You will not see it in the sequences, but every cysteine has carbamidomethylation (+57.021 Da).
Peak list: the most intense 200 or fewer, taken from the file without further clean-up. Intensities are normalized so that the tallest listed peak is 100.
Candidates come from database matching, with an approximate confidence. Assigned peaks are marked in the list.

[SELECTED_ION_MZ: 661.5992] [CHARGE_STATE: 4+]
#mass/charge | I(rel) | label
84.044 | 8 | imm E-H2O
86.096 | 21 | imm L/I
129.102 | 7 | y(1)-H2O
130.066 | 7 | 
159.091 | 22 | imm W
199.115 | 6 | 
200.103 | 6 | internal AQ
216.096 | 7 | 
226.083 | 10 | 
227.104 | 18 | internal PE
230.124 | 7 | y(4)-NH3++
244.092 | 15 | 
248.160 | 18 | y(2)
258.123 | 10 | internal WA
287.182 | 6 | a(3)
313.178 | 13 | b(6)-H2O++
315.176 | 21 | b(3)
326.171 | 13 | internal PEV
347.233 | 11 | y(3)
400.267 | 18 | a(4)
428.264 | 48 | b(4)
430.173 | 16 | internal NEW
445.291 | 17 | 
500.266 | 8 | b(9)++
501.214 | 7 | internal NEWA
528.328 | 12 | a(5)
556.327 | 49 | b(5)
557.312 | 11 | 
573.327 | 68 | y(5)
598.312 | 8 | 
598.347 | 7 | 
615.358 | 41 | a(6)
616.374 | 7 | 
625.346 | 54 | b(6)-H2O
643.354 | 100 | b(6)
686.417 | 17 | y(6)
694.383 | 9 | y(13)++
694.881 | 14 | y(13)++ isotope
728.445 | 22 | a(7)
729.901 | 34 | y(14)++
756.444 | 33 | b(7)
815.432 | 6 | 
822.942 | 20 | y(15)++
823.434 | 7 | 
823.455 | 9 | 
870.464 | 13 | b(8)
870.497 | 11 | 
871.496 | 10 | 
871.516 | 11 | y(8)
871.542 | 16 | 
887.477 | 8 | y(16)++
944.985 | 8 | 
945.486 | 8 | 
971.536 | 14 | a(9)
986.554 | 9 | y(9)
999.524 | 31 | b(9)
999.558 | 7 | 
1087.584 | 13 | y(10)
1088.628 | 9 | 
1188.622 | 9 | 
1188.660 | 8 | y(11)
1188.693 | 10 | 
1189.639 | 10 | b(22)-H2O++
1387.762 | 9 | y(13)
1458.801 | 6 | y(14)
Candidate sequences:
1) RSALQSINEWAAQTTDGKLPEVTK [0.99]
PTMs: none
Chemical formula: C114H187N33O39
Mass error: +0.5 ppm
Source protein: Serpin H1 (SERPINH1, P50454)
Residues: 167-190
Taxon: Homo sapiens
Residues whose order the peaks leave open: R1-A3, A12-Q13, G17-K18, P20-E21, T23-K24

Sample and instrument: The sample was sourced from Homo sapiens. Protein cleavage by trypsin. Source instrument: TripleTOF 5600.